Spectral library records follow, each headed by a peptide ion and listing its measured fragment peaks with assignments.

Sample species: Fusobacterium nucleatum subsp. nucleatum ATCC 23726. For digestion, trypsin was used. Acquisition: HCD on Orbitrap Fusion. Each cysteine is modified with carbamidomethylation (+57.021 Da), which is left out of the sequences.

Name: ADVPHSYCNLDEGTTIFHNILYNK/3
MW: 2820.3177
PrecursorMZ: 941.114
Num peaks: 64
166.0611 12
173.4536 55
187.0715 14 b2+
201.1235 11
207.1242 22
213.1599 14
215.1392 20
226.1189 37
228.1345 25
233.1651 74
235.1193 74
244.1295 21 y2-NH3+
245.0770 14
252.1096 16
261.1568 73 y2+
273.1194 11
285.1352 16
286.1398 23 b3+
322.1514 14 int PHS
365.1931 12 int HNI
399.1781 21 int FHN
424.2199 41 y3+
451.2489 12 y7++
478.2780 16 int HNIL
512.2630 23 int IFHN
520.2514 17 b5+
537.3041 25 y4+
625.3464 21
650.3879 14 y5+
673.3889 24
705.3585 16
743.4236 18
759.2885 12 int PHSYCN
764.4312 29 y6+
780.4333 12
786.4725 17
856.4692 22
884.4634 12 y7-NH3+
897.5024 12
901.4909 37 y7+
909.4481 85
914.5305 12
943.9107 12
944.4131 16
979.5250 12
987.4005 21
1013.6033 13
1044.4198 26 b9+
1048.5577 41 y8+
1086.4730 15 b19++
1092.6044 18
1157.5046 13 b10+
1158.5078 14 b10+ M+1
1161.6396 13 y9+
1169.6001 12
1213.5759 16
1257.6700 21
1262.6932 14 y10+
1272.5343 15 b11+
1296.1976 100
1420.7583 11 y12+
1436.7401 14
1460.8193 11
1461.8247 12
Chance of being right: 0.99

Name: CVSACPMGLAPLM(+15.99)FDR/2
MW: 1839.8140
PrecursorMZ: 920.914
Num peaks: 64
147.1129 10
149.1644 7
149.1736 11
149.1827 7
169.0973 8
173.0925 5
173.4545 8
175.1192 29 y1+
183.1494 9
187.1443 5
199.1808 22
201.0873 13
201.1237 6
211.1445 9
215.0853 6
215.1393 9
227.1758 18
229.1187 8
232.1119 68 a2+
240.1351 5 int VSA-H2O
243.1342 9
258.1455 7 int VSA
260.1070 34 b2+
272.1723 15
286.1228 8 int PMG
314.1723 5
319.1078 8 int SAC
329.1286 29 b3-H2O+
347.1393 23 b3+
361.2094 7
371.2401 6
389.1322 6 int CPM
400.1661 20 b4-H2O+
418.1768 9 b4+
425.2409 17
435.2023 9
670.4160 17
710.4224 7
713.3657 6
730.3909 31 y6-CH4SO+
794.3893 20 y6+
801.4279 20 y7-CH4SO+
865.4277 13 y7+
890.5027 8
914.5132 7 y8-CH4SO+
915.4999 7
957.4857 9
961.5377 7
971.5341 24 y9-CH4SO+
1014.5610 5
1035.5311 13 y9+
1072.5128 11
1074.6239 6
1102.5728 8 y10-CH4SO+
1181.6129 5
1199.6277 100 y11-CH4SO+
1203.5549 8
1204.5602 9
1225.6615 14
1263.6273 31 y11+
1359.6583 18 y12-CH4SO+
1430.6965 8 y13-CH4SO+
1461.6951 7
1517.7288 19 y14-CH4SO+
Chance of being right: 0.99

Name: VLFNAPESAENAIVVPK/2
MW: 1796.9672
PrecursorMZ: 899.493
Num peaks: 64
147.1130 22 y1+
149.1706 12
185.1652 68 a2+
186.0876 26
199.1808 30
211.1808 12
213.1601 69 b2+
226.1555 18 y2-H2O+
227.1031 19
227.1759 31
233.1654 21
239.1760 16
244.1661 100 y2+
256.1662 17
261.1600 29
262.1192 67
263.1396 32
270.1819 18
276.1924 30
284.1975 52 int AIV
285.1563 26
287.0815 15
314.1355 14 int PES
315.2074 11
333.1565 50 int FNA
343.2347 34 y3+
355.2711 28
360.2290 12 b3+
369.2508 13
375.2036 27 int LFN
378.0910 12
383.2663 20 int AIVV
387.2037 26
398.2408 17 int NAIV
423.1707 29
429.2505 12
442.3034 13 y4+
446.2407 22 int LFNA
449.2369 13
457.1579 11
500.2879 15
514.2153 31 int PESAE
540.1948 12
545.3093 25 b5+
562.3203 12
627.3425 13 y12++
628.2587 15 int PESAEN
639.2626 18
657.2736 22
661.3899 11
682.2712 25
699.2960 61
756.3423 22
778.3739 17
779.3765 18
784.3862 13
795.3553 22
812.3800 34
894.4249 20
911.4487 39
1010.5162 22
1027.5775 14 y10+
1253.6748 46 y12+
1317.6544 32
Chance of being right: 0.99